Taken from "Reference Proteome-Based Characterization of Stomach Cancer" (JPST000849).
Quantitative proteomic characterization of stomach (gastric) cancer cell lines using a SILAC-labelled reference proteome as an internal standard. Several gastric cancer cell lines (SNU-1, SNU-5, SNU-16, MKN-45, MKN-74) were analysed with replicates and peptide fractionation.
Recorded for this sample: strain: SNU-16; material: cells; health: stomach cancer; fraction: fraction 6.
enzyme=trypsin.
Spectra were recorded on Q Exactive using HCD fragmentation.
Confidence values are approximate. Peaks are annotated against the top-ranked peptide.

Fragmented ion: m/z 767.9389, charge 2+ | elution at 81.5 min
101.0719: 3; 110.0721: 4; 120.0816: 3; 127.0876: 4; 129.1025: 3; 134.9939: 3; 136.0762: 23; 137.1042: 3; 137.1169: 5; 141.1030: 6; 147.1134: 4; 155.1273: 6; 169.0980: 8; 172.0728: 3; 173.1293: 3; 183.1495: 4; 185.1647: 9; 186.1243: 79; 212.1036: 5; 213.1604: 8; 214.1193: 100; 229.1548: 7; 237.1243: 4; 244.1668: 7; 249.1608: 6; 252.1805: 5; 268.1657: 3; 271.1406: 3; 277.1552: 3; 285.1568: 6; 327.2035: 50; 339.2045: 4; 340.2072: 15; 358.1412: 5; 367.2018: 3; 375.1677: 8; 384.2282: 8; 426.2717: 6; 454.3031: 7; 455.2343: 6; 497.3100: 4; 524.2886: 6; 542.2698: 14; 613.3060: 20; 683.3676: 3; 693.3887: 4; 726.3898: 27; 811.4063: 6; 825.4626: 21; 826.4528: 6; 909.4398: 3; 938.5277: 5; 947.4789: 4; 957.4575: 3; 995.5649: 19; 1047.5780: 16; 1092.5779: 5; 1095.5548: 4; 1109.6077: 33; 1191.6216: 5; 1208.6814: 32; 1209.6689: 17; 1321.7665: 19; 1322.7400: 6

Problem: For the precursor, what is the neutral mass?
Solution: The calculation (m/z − 1.00728) × 2 returns 1533.863 Da.

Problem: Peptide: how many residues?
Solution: A total of 15 residues.

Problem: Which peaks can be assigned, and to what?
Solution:
- immonium Q, 101.0719
- y1-H2O, 137.1169
- y1, 155.1273
- int. NG, 172.0728
- int. VI-CO, 185.1647
- a2, 186.1243
- int. VI, 213.1604
- b2, 214.1193
- int. VNG, 271.1406
- int. NGL, 285.1568
- b3, 327.2035
- y3, 340.2072
- int. IVNG, 384.2282
- b4, 426.2717
- y4, 455.2343
- y5, 542.2698
- y6, 613.3060
- b7-NH3, 693.3887
- y7, 726.3898
- y8, 825.4626
- y10, 995.5649
- y11-NH3, 1092.5779
- y11, 1109.6077
- y12, 1208.6814
- y13, 1321.7665

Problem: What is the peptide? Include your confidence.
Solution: NVIVNGLVLASDGQK[+8.0142] - 99%

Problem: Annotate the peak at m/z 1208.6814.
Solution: m/z 1208.6814 is identified as y12, representing the last 12 residues (VNGLVLASDGQK), charge 1+.

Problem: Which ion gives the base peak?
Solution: Identity of m/z 214.1193: b2 - the first 2 residues (NV), charge 1+.